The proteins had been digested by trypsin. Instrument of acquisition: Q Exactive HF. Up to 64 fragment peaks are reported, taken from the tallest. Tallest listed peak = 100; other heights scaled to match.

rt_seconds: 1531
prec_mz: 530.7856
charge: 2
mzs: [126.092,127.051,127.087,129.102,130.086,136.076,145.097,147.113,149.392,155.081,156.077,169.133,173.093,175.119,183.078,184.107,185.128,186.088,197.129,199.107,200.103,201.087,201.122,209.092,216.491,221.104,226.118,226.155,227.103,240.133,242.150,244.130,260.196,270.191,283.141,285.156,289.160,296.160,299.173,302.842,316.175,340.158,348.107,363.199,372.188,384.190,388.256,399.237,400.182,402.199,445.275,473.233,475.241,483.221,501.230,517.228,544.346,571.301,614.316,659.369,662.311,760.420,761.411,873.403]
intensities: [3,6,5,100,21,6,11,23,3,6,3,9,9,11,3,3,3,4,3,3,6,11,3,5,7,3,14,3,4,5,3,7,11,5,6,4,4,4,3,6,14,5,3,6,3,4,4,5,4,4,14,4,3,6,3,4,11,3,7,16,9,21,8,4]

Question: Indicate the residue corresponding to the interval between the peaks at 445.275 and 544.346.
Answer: Subtraction gives 99.071, which matches the residue mass of valine (V) (99.068).

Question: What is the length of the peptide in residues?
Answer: Length: 11 residues.

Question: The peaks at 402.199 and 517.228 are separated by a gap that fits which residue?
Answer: Peak-to-peak difference 115.029; matches aspartate (D), residue mass 115.027.

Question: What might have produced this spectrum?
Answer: GDKTDVGGALK, probability 0.99

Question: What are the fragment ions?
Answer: 147.113 is y1, 260.196 is y2, 388.256 is y4, 445.275 is y5, 544.346 is y6, 659.369 is y7, 760.420 is y8, 402.199 is b4, 517.228 is b5, 129.102 is y1-H2O, 130.086 is y1-NH3, 283.141 is b3-H2O, 384.190 is b4-H2O, 186.088 is int GGA, 242.150 is int GAL, 285.156 is int VGGA, 299.173 is int GGAL